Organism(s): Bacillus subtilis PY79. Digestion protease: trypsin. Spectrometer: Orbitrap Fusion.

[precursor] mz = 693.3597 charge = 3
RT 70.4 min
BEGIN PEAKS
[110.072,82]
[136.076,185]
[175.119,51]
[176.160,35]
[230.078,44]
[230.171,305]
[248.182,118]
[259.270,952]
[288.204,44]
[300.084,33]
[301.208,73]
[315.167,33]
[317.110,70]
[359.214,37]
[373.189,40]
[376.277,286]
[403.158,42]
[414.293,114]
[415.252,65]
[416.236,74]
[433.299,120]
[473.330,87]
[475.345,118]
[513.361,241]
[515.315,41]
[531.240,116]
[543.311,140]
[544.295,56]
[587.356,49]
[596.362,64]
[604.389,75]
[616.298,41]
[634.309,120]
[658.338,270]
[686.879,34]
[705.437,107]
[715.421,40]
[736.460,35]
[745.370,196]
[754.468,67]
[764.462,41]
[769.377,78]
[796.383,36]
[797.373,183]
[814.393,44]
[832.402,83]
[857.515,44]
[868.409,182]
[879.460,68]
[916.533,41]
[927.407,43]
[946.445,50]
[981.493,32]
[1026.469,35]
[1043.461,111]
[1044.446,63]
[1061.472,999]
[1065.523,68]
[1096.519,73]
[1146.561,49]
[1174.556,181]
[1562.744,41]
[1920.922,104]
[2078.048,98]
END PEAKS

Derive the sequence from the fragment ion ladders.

Taking the precursor at m/z 693.3597 with its charge of 3+, we get a neutral mass of 2077.057 Da.

The y ions, taken from the C-terminus, build up from water plus a proton (19.018):
y1 376.277: +357.259 = K(+229.16)
y2 475.345: +99.068 = V
y3 604.389: +129.044 = E
y4 705.437: +101.048 = T
From the last y ion to the whole peptide (MH+): 1372.63 = a gap of unknown composition

b series, reading in from the N-terminus, initial value a proton (1.007):
b1 359.214: +358.207 = E with the terminal +229.16
b(n) 634.309: +275.095 = a mass that would fit M(+15.99) + Q
b(n) 797.373: +163.064 = Y
b(n) 868.409: +71.036 = A
b(n) 981.493: +113.084 = L/I
b(n) 1096.519: +115.026 = D

Joining the ladders at b 1096.519 and y 705.437: 277.12 = a mass that would fit N + Y

Combined: (tmt)-E[275.095 Da]YALD[277.12 Da]TEVK(tmt). These steps give only the mass of each gap. Each L may be isoleucine.

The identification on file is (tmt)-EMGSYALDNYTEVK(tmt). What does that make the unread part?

- MGS: calculated 275.094, observed 275.095
- NY: calculated 277.106, observed 277.12
The whole peptide comes to 2077.044 Da, against 2077.057 measured.

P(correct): 0.90
Peak assignments: y1 376.277 | y2 475.345 | y3 604.389 | y4 705.437 | b1 359.214 | b4 634.309 | b5 797.373 | b6 868.409 | b7 981.493 | b8 1096.519 | b4-H2O 616.298 | a5 769.377 | precursor 2078.048 | immonium Y 136.076 | tag ion 230.171